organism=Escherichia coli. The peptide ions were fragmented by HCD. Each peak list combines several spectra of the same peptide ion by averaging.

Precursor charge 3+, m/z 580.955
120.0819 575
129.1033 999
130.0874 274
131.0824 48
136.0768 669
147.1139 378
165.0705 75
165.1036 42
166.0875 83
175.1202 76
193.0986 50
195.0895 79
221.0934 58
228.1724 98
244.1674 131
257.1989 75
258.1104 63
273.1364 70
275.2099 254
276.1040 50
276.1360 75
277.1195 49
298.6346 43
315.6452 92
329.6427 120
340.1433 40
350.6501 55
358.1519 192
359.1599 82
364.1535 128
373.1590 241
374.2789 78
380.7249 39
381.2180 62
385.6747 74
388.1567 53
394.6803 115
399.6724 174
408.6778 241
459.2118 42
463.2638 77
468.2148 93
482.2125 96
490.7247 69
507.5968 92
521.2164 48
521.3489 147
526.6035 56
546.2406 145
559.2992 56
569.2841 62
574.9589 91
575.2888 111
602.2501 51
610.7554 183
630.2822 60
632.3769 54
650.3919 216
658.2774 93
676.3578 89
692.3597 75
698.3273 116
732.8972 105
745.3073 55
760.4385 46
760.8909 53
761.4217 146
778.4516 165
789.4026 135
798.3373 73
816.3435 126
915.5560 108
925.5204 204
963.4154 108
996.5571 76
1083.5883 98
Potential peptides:
- YGHYHSAFQEFVKK (prob. 0.99)
Mods: none
Monoisotopic mass: 1739.8420 Da
Intensity explained: 80%
Bond coverage: 13 of 13
Species: Escherichia coli
Peak identities: {"imm F": 120.0819, "y1-H2O": 129.1033, "y1-NH3": 130.0874, "imm Y": 136.0768, "y1": 147.1139, "a2": 193.0986, "int(GH)": 195.0895, "b2": 221.0934, "int(VK)": 228.1724, "y2-H2O": 257.1989, "int(QE)": 258.1104, "y2": 275.2099, "int(FQ)": 276.1360, "int(EF)": 277.1195, "b5++": 329.6427, "b3-H2O": 340.1433, "b3": 358.1519, "b3 iso1": 359.1599, "b6-H2O++": 364.1535, "b6++": 373.1590, "y3": 374.2789, "y6-H2O++": 380.7249, "y6-NH3++": 381.2180, "b7-H2O++": 399.6724, "b7++": 408.6778, "y7++": 463.2638, "b8++": 482.2125, "y12+++": 507.5968, "b4": 521.2164, "y4": 521.3489, "y13+++": 526.6035, "b9++": 546.2406, "p-H2O+++": 574.9589, "p-NH3+++": 575.2888, "b10-NH3++": 602.2501, "a5": 630.2822, "y5-H2O": 632.3769, "y5": 650.3919, "b5": 658.2774, "y11++": 692.3597, "b6": 745.3073, "y6-H2O": 760.4385, "y12++": 760.8909, "y6-NH3": 761.4217, "y6": 778.4516, "y13++": 789.4026, "b7-H2O": 798.3373, "b7": 816.3435, "y7": 925.5204, "b8": 963.4154, "y8": 996.5571, "y9": 1083.5883}